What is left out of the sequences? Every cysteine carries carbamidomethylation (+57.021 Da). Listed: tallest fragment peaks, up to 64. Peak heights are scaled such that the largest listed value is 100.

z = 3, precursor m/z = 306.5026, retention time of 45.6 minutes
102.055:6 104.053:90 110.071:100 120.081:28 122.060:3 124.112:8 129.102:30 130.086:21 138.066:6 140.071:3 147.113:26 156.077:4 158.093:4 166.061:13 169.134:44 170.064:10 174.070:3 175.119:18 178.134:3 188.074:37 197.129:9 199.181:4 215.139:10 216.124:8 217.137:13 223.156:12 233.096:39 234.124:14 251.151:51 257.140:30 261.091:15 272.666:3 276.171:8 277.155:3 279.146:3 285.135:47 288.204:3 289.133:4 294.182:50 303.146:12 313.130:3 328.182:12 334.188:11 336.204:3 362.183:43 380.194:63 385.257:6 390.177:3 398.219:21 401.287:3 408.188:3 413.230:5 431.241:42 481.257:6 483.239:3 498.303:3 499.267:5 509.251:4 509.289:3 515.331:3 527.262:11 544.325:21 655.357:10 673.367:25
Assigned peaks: 147.113 -> y(1) +K, 294.182 -> y(2) +F, 431.241 -> y(3) +H, 216.124 -> y(3)++, 544.325 -> y(4) +L, 272.666 -> y(4)++, 673.367 -> y(5) +E, 129.102 -> y(1)-H2O, 130.086 -> y(1)-NH3, 276.171 -> y(2)-H2O, 277.155 -> y(2)-NH3, 413.230 -> y(3)-H2O, 655.357 -> y(5)-H2O, 328.182 -> y(5)-H2O++, 217.137 -> a(2), 223.156 -> internal LH-CO, 233.096 -> internal ME-CO, 251.151 -> internal LH, 257.140 -> internal HF-CO, 261.091 -> internal ME, 285.135 -> internal HF, 362.183 -> internal ELH-H2O, 380.194 -> internal ELH, 398.219 -> internal LHF, 527.262 -> internal ELHF, 102.055 -> imm(E), 104.053 -> imm(M), 110.071 -> imm(H), 120.081 -> imm(F)
Suggested sequence: LMELHFK
Match confidence: 0.99
Molecular formula: C43H68N10O10S | Cleavages seen: 5 of 6 | Protein: Beta-catenin-like protein 1 (Ctnnbl1, G3GXY1) | Location: 441-447 | Neutral mass: 916.486 Da | Stretches of unproven order: L1-M2

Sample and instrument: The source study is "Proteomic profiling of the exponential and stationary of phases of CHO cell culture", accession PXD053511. Species sampled: Cricetulus griseus. Recorded for this sample: strain: CHO-K1GS (non-antibody producing); material: cell pellet; medium: CD FortiCHO with 4 mM L-glutamine; treatment: cycloheximide before harvest; dose: 100 µg/ml for 5 min; time: 96 h (exponential phase). The proteins had been digested by trypsin. Fragmentation was carried out by HCD, with Orbitrap Eclipse as the instrument.